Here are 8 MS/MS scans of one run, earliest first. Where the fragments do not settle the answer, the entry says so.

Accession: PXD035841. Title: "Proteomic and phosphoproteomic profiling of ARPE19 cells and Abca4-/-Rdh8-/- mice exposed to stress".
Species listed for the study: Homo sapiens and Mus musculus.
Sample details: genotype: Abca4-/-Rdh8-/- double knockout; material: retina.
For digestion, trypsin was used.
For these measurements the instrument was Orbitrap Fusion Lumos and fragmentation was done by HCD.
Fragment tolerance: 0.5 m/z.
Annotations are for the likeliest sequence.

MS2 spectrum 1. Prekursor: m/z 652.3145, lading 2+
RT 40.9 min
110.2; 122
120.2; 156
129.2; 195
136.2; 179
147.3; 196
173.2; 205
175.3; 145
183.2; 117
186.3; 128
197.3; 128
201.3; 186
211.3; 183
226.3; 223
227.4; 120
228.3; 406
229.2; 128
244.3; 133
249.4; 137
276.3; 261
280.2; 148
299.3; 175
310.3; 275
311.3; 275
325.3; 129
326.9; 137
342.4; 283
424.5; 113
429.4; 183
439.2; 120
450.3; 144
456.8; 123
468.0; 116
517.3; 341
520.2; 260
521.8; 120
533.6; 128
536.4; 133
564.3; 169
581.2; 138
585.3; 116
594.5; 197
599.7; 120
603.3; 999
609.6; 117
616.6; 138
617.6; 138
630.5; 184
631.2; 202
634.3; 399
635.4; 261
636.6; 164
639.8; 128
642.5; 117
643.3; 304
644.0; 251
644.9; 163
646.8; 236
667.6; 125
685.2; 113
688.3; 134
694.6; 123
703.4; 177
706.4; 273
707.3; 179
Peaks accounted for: 228.3 (b2), 517.3 (y4-NH3), 643.3 (parent-H2O(2+)), 342.4 (a4), 706.4 (y6), 211.3 (b2-NH3), 299.3 (b3), 175.3 (y1)
Matches:
1. INAAN[Deamidated]IATDDER, probability 40%
2. INAANIATDDER at M+1, probability 25%
3. IN[Deamidated]AANIATDDER, probability 20%

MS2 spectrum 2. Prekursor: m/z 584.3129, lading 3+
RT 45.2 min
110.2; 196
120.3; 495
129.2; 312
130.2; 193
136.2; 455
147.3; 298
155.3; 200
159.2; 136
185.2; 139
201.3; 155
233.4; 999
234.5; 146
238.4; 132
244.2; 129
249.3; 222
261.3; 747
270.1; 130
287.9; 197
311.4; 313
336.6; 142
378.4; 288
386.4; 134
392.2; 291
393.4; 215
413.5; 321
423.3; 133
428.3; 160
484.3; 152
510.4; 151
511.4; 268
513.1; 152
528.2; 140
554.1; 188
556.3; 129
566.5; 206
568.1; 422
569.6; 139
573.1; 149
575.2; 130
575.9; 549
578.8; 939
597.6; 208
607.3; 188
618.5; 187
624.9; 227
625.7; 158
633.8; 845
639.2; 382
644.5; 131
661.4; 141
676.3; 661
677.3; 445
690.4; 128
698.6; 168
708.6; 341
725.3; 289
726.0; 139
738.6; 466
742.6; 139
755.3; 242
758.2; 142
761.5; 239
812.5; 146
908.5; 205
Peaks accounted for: 708.6 (b13-H2O(2+)), 129.2 (y1-H2O), 147.3 (y1), 597.6 (y11(2+)), 110.2 (H immonium), 554.1 (b10(2+)), 159.2 (y3(2+)), 644.5 (y6), 244.2 (a3)
Matches:
1. AEAERLGHELQQAGLK at M+1, probability 45%

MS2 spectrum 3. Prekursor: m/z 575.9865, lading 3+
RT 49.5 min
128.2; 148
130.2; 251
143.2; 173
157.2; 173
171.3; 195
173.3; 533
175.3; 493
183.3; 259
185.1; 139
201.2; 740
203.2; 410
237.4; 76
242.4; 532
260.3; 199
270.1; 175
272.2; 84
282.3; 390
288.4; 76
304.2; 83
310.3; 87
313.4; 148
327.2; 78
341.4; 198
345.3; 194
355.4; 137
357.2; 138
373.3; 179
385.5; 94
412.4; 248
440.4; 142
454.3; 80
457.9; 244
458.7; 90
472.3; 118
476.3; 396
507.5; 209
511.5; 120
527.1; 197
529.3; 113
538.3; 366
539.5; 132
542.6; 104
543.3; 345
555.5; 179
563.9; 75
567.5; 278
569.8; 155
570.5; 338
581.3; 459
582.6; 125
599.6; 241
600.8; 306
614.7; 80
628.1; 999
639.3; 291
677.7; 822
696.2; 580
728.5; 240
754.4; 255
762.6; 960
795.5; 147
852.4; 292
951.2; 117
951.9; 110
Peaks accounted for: 677.7 (y12(2+)), 242.4 (b3), 175.3 (y1), 543.3 (y5), 754.4 (b8), 373.3 (y3), 157.2 (y1-H2O or b4(2+)), 143.2 (b2), 569.8 (parent-H2O(3+)), 313.4 (b4), 614.7 (y6), 563.9 (y10(2+))
Matches:
1. AAVAGLDRAERAGIPTR at M+2, probability 90%
Formula: C72H126N26O23 | Calculated monoisotopic mass: 1722.9489 Da | Explained intensity: 21% | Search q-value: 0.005 | Protein match: Trifunctional purine biosynthetic protein adenosine-3 (Gart, Q64737) | Protein positions: 845-861 | Protein's organism: Mus musculus | Order taken from the database: L6-D7, A9-R11, G13-I14, P15-T16

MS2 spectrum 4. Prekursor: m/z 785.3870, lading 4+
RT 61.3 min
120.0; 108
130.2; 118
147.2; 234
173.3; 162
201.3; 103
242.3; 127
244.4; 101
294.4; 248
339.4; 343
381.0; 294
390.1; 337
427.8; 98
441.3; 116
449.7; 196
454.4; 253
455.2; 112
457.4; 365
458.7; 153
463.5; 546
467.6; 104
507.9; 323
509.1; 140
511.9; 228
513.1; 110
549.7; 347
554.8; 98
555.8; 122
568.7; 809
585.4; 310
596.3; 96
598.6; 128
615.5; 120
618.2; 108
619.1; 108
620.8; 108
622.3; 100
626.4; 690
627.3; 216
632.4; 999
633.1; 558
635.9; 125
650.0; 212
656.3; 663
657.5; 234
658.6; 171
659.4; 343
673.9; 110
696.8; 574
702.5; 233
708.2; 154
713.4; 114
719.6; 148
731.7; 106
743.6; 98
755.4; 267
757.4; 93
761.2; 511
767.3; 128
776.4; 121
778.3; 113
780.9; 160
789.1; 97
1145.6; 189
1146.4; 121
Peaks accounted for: 632.4 (b17(3+) or b11(2+)), 568.7 (b10(2+)), 656.3 (y5), 696.8 (b12(2+)), 463.5 (b8(2+)), 761.2 (b13(2+)), 457.4 (y3), 339.4 (b6(2+)), 390.1 (b7(2+)), 507.9 (b13(3+)), 585.4 (y4), 755.4 (y6), 294.4 (y2), 147.2 (y1), 657.5 (y5 M+1), 511.9 (b9(2+)), 1145.6 (y9), 780.9 (parent-H2O(4+)), 598.6 (b16(3+)), 1146.4 (y9 M+1), 130.2 (y1-NH3), 120.0 (F immonium)
Matches:
1. RPASHQTFPLQQESGQTVEC[Carbamidomethyl]TVAQYFK at M+1, probability 85%
Formula: C137H209N39O44S | Calculated monoisotopic mass: 3136.5036 Da | Explained intensity: 52% | Order taken from the database: R1-Q6, S14-Q16, T17-V18, E19-T21

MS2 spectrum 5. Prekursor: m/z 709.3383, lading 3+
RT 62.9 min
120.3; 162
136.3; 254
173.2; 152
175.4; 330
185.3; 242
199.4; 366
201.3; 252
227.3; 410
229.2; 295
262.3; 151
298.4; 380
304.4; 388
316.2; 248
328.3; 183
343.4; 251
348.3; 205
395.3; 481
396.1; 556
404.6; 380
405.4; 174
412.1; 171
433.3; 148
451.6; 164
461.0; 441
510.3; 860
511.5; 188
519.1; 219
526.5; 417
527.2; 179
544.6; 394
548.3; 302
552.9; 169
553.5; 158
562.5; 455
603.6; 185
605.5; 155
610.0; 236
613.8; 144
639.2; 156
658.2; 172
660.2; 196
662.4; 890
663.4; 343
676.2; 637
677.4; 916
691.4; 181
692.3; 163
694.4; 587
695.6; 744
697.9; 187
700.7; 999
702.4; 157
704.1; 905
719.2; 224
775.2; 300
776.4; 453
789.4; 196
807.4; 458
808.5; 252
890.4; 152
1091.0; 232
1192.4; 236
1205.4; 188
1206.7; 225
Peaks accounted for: 662.4 (y5), 510.3 (b5), 676.2 (b13(2+)), 694.4 (b7), 395.3 (b4), 807.4 (b8), 461.0 (b9(2+)), 304.4 (y2 or b6(2+)), 404.6 (b8(2+)), 663.4 (y5 M+1), 175.4 (y1), 548.3 (y4), 660.2 (y11(2+)), 789.4 (b15(2+) or b8-H2O), 511.5 (b5 M+1), 603.6 (y10(2+)), 552.9 (b11-H2O(2+)), 890.4 (y7)
Matches:
1. HAVSDPSILDSLDLNEDER at M+1, probability 45%
2. HAVSDPSILDSLDLN[Deamidated]EDER, probability 5%

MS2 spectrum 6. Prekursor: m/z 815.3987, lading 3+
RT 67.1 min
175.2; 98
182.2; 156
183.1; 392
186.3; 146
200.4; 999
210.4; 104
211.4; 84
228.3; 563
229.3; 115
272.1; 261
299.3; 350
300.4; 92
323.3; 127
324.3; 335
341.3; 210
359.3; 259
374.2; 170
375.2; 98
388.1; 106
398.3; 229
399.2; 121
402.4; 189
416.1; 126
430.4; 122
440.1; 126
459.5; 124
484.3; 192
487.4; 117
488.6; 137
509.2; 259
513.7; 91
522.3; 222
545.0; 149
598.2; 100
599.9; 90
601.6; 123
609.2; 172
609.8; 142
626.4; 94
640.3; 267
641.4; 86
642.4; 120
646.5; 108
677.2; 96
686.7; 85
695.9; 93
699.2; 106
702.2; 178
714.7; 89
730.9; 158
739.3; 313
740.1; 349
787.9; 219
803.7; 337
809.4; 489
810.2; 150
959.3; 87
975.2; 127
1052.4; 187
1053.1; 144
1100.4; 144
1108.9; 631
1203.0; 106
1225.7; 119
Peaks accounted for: 200.4 (a2), 1108.9 (y20(2+)), 228.3 (b2), 809.4 (parent-H2O(3+)), 740.1 (y20(3+)), 803.7 (y7), 324.3 (b3-NH3), 640.3 (b6-H2O or y17(3+)), 272.1 (y2), 359.3 (y3), 398.3 (b4), 522.3 (y4), 787.9 (y14(2+)), 341.3 (b3), 402.4 (y7(2+)), 1052.4 (y19(2+)), 702.2 (y19(3+)), 609.2 (y5), 545.0 (y10(2+)), 323.3 (b3-H2O), 601.6 (y11(2+)), 175.2 (y1)
Matches:
1. QVLGQ[Deamidated]MVIDEELLGDGHSYSPR, probability 90%
Formula: C105H166N28O37S | Calculated monoisotopic mass: 2443.1689 Da | Explained intensity: 53% | Order taken from the database: Q1-V2, Q5-I8, D9-E11, L13-D15, G16-H17

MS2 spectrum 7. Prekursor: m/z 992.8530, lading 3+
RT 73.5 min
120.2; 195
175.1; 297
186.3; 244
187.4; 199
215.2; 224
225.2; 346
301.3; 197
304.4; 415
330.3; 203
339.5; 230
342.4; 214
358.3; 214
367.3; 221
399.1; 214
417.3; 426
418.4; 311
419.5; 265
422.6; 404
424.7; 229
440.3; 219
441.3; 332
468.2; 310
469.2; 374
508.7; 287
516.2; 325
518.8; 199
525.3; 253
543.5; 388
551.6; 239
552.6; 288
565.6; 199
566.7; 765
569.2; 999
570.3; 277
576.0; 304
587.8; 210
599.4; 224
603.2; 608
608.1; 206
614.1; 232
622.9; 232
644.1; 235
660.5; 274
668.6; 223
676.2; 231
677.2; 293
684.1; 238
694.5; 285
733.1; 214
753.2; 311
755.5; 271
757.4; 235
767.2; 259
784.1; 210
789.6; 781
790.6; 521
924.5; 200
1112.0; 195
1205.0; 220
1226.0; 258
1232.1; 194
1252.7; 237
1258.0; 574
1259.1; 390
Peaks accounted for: 569.2 (b5), 789.6 (y7), 603.2 (y5), 1258.0 (y12), 417.3 (y3), 304.4 (y2), 1259.1 (y12 M+1), 225.2 (b2), 516.2 (y4), 753.2 (b15(2+)), 175.1 (y1), 570.3 (b5 M+1), 660.5 (b13(2+)), 440.3 (b4)
Matches:
1. SHNTEPGLVLTLGQGDVGQLGLGESVLER at M+1, probability 70%
2. SHNTEPGLVLTLGQ[Deamidated]GDVGQLGLGESVLER, probability 5%
3. SHNTEPGLVLTLGQGDVGQ[Deamidated]LGLGESVLER, probability 5%

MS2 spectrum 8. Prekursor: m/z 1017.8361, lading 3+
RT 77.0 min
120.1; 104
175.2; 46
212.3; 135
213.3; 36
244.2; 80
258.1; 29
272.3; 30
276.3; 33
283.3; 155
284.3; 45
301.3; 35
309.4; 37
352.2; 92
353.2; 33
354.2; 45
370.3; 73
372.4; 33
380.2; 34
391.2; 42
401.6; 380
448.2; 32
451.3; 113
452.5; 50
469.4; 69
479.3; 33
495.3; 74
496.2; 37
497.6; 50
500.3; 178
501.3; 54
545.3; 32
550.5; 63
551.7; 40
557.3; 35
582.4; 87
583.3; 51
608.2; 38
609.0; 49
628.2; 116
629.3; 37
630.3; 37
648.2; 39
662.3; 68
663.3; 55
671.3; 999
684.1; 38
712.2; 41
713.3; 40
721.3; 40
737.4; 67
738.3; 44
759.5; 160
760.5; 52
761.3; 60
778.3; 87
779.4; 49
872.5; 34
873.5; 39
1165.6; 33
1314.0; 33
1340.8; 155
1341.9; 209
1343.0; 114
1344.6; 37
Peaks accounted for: 671.3 (y12(2+)), 401.6 (y3), 500.3 (y4), 759.5 (y6), 1340.8 (y12), 628.2 (y5), 451.3 (a5), 120.1 (F immonium), 778.3 (b14(2+) or b8), 550.5 (b6), 501.3 (y4 M+1), 175.2 (y1), 629.3 (y5 M+1), 872.5 (y7), 479.3 (b5)
Matches:
1. VAPPNADLEQEFQDGVPNASVIMQVPER at M+1, probability 60%
2. VAPPNADLEQ[Deamidated]EFQDGVPNASVIMQVPER, probability 15%
3. VAPPN[Deamidated]ADLEQEFQDGVPNASVIMQVPER, probability 5%